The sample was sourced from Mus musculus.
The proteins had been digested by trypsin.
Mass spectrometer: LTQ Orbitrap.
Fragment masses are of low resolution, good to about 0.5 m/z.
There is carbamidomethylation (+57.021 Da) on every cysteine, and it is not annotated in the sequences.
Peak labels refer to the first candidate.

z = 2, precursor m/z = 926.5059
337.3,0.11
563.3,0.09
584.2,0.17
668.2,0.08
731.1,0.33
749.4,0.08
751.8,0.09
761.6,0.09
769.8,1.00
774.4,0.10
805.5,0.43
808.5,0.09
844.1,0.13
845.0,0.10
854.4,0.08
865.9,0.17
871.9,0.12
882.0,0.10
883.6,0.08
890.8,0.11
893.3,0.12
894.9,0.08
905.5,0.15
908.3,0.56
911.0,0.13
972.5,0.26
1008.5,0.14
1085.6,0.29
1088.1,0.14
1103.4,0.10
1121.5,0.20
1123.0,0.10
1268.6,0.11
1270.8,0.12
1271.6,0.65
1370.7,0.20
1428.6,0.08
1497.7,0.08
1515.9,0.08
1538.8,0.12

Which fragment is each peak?
337.3 (y3), 563.3 (b6-H2O), 584.2 (y5), 668.2 (b7), 731.1 (y6), 749.4 (b8-H2O), 769.8 (y14++), 805.5 (y15++), 844.1 (y7), 972.5 (y8), 1008.5 (b10), 1085.6 (y9), 1121.5 (b11), 1268.6 (b12), 1271.6 (y11), 1370.7 (y12), 1428.6 (b13), 1497.7 (b14-H2O), 1515.9 (b14), 1538.8 (y14)

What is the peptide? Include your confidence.
ELAPAVSVLQLFCSSPK(+6.02)
How sure: 99%